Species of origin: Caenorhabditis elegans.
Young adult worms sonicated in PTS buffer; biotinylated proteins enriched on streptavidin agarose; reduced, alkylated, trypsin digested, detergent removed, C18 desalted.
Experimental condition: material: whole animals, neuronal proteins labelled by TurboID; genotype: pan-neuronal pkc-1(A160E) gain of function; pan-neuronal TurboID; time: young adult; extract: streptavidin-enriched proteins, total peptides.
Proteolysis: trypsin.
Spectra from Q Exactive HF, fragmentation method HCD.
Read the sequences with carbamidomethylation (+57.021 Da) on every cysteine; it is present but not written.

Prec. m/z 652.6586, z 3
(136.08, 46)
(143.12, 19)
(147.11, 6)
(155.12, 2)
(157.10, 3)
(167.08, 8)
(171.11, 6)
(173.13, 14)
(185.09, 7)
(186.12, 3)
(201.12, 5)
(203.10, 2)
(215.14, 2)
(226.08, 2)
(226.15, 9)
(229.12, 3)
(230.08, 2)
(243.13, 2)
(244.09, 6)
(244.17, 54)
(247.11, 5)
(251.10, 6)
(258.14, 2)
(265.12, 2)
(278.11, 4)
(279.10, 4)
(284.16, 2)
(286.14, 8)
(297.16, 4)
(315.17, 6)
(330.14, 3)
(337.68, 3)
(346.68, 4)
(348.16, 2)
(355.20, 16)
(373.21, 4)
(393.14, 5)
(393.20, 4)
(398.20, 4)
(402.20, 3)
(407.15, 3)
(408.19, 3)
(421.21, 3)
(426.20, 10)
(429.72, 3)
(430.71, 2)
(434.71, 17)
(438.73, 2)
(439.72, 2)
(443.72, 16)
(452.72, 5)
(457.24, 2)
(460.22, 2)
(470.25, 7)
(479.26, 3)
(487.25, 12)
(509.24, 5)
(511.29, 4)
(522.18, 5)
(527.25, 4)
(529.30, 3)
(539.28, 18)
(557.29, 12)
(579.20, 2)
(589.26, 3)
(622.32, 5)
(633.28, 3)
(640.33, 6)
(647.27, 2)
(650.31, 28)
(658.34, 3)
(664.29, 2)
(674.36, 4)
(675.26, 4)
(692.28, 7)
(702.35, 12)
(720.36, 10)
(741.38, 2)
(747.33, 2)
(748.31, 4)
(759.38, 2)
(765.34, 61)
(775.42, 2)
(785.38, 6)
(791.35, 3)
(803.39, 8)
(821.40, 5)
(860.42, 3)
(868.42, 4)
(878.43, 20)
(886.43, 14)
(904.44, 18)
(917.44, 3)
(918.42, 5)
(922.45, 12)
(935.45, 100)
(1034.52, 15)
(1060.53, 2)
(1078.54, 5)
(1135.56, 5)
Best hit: EGKEIYTTVGIDYNEPK
P(correct): 0.99
Close rivals: none
Calculated mass: 1954.9524 Da; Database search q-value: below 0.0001; Source protein: Propionyl-CoA carboxylase alpha chain, mitochondrial (pcca-1, Q19842); Position in protein: 32-48; Species: Caenorhabditis elegans; Precursor neutral mass: 1954.954 Da; Residues the ladder does not order: E1-K3, E4-I5
Fragment matches:
136.08,immonium Y
143.12,internal GI-CO
147.11,y1
157.10,internal VG
171.11,internal GI
173.13,internal TV-CO
185.09,internal TT-H2O
186.12,internal GK
201.12,internal TV
203.10,internal TT
215.14,internal EI-CO
226.08,internal NE-H2O
226.15,y2-H2O
229.12,internal ID
243.13,internal EI
244.09,internal NE
244.17,y2
247.11,internal YT-H2O
251.10,internal DY-CO
258.14,internal KE
265.12,internal YT
278.11,internal YN
279.10,internal DY
286.14,internal GID
297.16,b3-H2O
315.17,b3
355.20,y3-H2O
373.21,y3
393.14,internal DYN
402.20,b7-H2O(2+)
407.15,internal YNE
426.20,b4-H2O
430.71,y7-H2O(2+)
439.72,y7(2+)
452.72,b8-H2O(2+)
487.25,y4
522.18,internal DYNE
529.30,a5
539.28,b5-H2O
557.29,b5
633.28,y5-NH3
650.31,y5
702.35,b6-H2O
720.36,b6
747.33,y6-H2O
748.31,y6-NH3
765.34,y6
803.39,b7-H2O
821.40,b7
860.42,y7-H2O
878.43,y7
904.44,b8-H2O
917.44,y8-H2O
918.42,y8-NH3
922.45,b8
935.45,y8
1034.52,y9
1060.53,b10-H2O
1078.54,b10
1135.56,y10